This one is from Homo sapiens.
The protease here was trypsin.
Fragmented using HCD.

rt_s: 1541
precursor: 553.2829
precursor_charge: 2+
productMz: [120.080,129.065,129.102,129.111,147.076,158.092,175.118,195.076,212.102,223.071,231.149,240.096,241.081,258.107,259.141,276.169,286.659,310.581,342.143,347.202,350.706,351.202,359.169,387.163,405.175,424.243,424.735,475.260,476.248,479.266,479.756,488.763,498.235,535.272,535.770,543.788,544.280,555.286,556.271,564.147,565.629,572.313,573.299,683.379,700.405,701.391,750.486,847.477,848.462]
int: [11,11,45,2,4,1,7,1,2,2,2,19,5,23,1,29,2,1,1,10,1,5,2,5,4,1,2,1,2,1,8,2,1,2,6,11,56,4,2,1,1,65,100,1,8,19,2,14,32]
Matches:
1. EQFKPQ[Deamidated]ATR (prob. 0.99)
Mods: deamidation on Q6; Chemical formula: C48H76N14O16; Mass error: -4.6 ppm; Share of listed intensity explained: 65%; Cleavages seen: 8 of 8; Protein match: UPF0193 protein EVG1 (C22orf23, Q9BZE7); Residues the ladder does not order: none
Fragment annotation: 120.080 (immonium F); 158.092 (y1-NH3); 175.118 (y1); 240.096 (b2-H2O); 241.081 (b2-NH3); 258.107 (b2); 259.141 (y2-NH3); 276.169 (y2); 347.202 (y3); 351.202 (y6²⁺); 387.163 (b3-H2O); 405.175 (b3); 424.735 (y7²⁺); 476.248 (y4); 479.756 (y8-H2O²⁺); 488.763 (y8²⁺); 544.280 (precursor-H2O²⁺); 555.286 (y5-H2O); 556.271 (y5-NH3); 573.299 (y5); 683.379 (y6-H2O); 701.391 (y6); 848.462 (y7)